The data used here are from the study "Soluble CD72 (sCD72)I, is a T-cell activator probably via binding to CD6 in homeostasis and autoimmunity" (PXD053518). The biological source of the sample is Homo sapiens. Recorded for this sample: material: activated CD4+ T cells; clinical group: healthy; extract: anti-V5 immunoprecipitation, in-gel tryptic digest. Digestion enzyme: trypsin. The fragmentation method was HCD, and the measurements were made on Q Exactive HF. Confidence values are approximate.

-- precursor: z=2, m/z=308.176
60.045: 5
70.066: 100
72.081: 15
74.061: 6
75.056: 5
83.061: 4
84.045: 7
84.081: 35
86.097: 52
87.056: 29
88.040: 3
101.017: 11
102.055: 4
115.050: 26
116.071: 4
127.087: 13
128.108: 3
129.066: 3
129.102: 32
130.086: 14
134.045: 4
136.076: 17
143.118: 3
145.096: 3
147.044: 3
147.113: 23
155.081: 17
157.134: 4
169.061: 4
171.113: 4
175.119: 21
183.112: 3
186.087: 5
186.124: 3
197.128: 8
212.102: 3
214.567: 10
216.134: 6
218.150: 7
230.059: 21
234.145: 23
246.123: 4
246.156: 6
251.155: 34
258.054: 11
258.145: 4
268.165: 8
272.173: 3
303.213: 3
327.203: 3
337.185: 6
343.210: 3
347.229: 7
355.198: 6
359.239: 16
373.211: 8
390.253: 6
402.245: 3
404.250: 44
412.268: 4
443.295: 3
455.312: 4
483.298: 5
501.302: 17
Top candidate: GGPGLSK, 90%
PTMs: none; Elemental formula: C26H46N8O9; Calculated monoisotopic mass: 614.3388 Da; Share of listed intensity explained: 66%; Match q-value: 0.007; Protein: FYN-binding protein 1 (FYB1, O15117); Location: 271-277; Protein's organism: Homo sapiens; Stretches of unproven order: none
Fragment assignments: y1 = 147.113 | y2 = 234.145 | y3 = 347.229 | y4 = 404.250 | y5 = 501.302 | y5^2+ = 251.155 | b2 = 115.050 | b3 = 212.102 | y1-H2O = 129.102 | y1-NH3 = 130.086 | y2-H2O = 216.134 | a2 = 87.056 | int. GP-CO = 127.087 | int. GL-CO = 143.118 | int. GP = 155.081 | int. GL = 171.113 | int. GLS = 258.145 | int. PGL = 268.165 | int. PGLS = 355.198 | imm. S = 60.045 | imm. P = 70.066 | imm. K-NH3 = 84.081 | imm. L/I = 86.097